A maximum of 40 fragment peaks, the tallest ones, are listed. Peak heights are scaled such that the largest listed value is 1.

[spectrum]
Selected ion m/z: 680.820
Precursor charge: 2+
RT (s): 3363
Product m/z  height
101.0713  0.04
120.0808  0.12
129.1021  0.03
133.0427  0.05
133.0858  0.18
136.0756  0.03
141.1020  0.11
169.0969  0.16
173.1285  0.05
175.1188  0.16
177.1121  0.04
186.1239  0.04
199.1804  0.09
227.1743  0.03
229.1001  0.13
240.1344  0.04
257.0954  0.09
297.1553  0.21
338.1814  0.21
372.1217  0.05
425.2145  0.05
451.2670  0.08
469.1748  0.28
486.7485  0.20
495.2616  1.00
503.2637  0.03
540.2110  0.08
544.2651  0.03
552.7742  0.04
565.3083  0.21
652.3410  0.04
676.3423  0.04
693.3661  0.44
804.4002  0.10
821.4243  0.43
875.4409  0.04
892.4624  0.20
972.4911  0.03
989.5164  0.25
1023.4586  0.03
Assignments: 175.1188 is y1 +R, 338.1814 is y2 +Y, 451.2670 is y3 +L, 565.3083 is y4 +N, 693.3661 is y5 +Q, 821.4243 is y6 +Q, 892.4624 is y7 +A, 989.5164 is y8 +P, 495.2616 is y8++, 552.7742 is y9++ +D, 257.0954 is b2 +C(+39.99)L, 372.1217 is b3 +D, 469.1748 is b4 +P, 540.2110 is b5 +A, 1023.4586 is b9, 676.3423 is y5-NH3, 804.4002 is y6-NH3, 875.4409 is y7-NH3, 972.4911 is y8-NH3, 486.7485 is y8-NH3++, 544.2651 is y9-NH3++, 229.1001 is a2, 141.1020 is int(PA-CO), 169.0969 is int(PA), 297.1553 is int(PAQ), 425.2145 is int(PAQQ), 652.3410 is int(PAQQNL), 101.0713 is imm Q, 136.0756 is imm Y
Suggested sequence: C(+39.99)LDPAQQNLYR - likely, 75%; alternatively something unlisted - long shot, 25%
Measured neutral mass: 1359.625 Da

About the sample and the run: Sample species: Homo sapiens. Conditions of this sample: strain: HEK293T; material: cells; genotype: FLAG-KAP1 overexpression. Digestion was done with trypsin. Fragment spectra were generated by HCD and measured on Q Exactive.